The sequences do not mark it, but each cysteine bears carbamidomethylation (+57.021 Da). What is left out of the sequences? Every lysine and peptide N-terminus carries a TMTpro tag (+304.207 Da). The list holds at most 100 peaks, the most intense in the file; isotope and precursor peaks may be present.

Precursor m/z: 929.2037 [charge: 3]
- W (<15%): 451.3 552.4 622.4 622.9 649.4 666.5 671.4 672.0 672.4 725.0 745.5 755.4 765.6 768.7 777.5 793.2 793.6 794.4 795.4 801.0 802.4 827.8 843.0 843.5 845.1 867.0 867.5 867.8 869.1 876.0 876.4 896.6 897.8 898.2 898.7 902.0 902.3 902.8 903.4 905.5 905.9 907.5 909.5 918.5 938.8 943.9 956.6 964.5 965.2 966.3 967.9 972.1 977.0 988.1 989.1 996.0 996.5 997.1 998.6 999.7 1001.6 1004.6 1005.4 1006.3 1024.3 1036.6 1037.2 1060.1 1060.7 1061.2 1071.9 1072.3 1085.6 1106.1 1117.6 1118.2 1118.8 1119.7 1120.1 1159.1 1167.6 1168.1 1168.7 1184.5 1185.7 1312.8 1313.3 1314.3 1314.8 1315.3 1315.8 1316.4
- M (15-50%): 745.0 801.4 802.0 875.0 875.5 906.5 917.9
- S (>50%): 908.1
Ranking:
#1 FN[Deamidated]KPFVFLM[Oxidation]IEQNTK (prob. 55%)
#2 FNKPFVFLM[Oxidation]IEQNTK selected as M+1 (prob. 35%)
The 1 Da shift has two readings: isotope or deamidation.
Labelled peaks for the leading candidate:
ion	m/z
y1+	451.3
y2+	552.4
y3+	666.5
y4+	794.4
y6+	1036.6
b6++	672.0
b7++	745.5
b8++	802.0
b9++	875.5
b11++	996.5
b12++	1060.7
y5-H2O+	905.5
y5-NH3+	906.5
y4+ isotope	795.4

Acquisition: The specimen is from Macaca mulatta. Seminal fluid proteins digested on S-Trap micro with trypsin, labelled with TMTpro 18-plex in two plexes with pooled references; 2D reversed-phase fractionation (20 fractions), 140-min LC, Orbitrap Fusion SPS-MS3. Sample details: run type: fraction series; material: seminal fluid; mixed conditions: pre-THC, moderate THC, heavy THC and post-discontinuation samples plus pooled reference. Digestion protease: trypsin. These spectra were measured on Orbitrap Fusion. The fragment scans are low resolution (about ±0.5 m/z).